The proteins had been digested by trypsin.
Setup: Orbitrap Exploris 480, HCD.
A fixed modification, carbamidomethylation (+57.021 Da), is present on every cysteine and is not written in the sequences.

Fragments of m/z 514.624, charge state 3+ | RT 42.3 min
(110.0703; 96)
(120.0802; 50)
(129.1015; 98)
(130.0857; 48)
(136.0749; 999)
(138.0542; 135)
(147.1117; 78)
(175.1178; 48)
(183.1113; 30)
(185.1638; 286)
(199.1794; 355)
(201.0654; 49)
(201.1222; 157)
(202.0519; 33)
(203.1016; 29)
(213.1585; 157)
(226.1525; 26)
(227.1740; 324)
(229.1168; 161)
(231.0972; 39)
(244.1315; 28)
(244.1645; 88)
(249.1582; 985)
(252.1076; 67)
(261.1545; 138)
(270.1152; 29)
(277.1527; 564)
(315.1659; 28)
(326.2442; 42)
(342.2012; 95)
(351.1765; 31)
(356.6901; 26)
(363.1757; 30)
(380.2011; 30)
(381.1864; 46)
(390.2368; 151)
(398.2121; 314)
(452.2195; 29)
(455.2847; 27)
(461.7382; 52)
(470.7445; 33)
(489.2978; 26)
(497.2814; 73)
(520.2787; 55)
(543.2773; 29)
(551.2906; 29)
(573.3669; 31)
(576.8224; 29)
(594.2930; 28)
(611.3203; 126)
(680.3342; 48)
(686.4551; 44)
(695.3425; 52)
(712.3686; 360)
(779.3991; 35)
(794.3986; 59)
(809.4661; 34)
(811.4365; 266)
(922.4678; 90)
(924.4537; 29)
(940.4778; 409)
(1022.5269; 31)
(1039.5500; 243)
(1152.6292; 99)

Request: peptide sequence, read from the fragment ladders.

The precursor is at m/z 514.624, its charge is 3+, and its neutral mass is 1540.850 Da.

With water plus a proton (19.018) as the starting point, the y ladder from the C-terminus reads:
y1 147.1117: +128.0939 = K
y2 261.1545: +114.0428 = N
y3 398.2121: +137.0576 = H
y4 497.2814: +99.0693 = V
y5 611.3203: +114.0389 = N
y6 712.3686: +101.0483 = T
y7 811.4365: +99.0679 = V
y8 940.4778: +129.0413 = E
y9 1039.5500: +99.0722 = V
y10 1152.6292: +113.0792 = L/I
The whole peptide (MH+) lies 389.23 above the last y ion, matching an unresolved gap

b series read N-terminus first; origin at a proton (1.007):
b2 277.1527: +276.1454 = a gap that fits L/I + Y (order open)
b3 390.2368: +113.0841 = L/I

Together the steps give [276.1454]LLVEVTNVHNK, with each open stretch written as its mass. Leu and Ile weigh the same, so both are written L.

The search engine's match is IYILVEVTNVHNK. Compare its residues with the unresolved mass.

The gap of 276.1454 is IY, calculated 276.147.
Its calculated mass is 1540.861 Da, and the precursor gives 1540.850.

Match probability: 0.99
What each peak is: 136.0749 = immonium Y, 249.1582 = a2, 277.1527 = b2, 940.4778 = y8, 712.3686 = y6, 199.1794 = IL-CO internal, 227.1740 = IL internal, 398.2121 = y3, 185.1638 = LV-CO internal, 811.4365 = y7, 1039.5500 = y9, 229.1168 = VE internal, 201.1222 = VT internal, 213.1585 = LV internal, 390.2368 = b3, 261.1545 = y2, 611.3203 = y5, 1152.6292 = y10, 129.1015 = y1-H2O, 110.0703 = immonium H, 342.2012 = LVE internal, 922.4678 = y8-H2O, 147.1117 = y1, 497.2814 = y4, 252.1076 = HN internal, 520.2787 = y9²⁺, 461.7382 = y8-H2O²⁺, 695.3425 = y6-NH3, 130.0857 = y1-NH3, 381.1864 = y3-NH3, 326.2442 = ILV internal, 470.7445 = y8²⁺, 351.1765 = NVH internal, 1022.5269 = y9-NH3, 183.1113 = VT-H2O internal, 380.2011 = y3-H2O, 576.8224 = y10²⁺, 452.2195 = TNVH internal, 244.1315 = y2-NH3, 315.1659 = VTN internal, 594.2930 = y5-NH3, 455.2847 = ILVE internal, 356.6901 = y6²⁺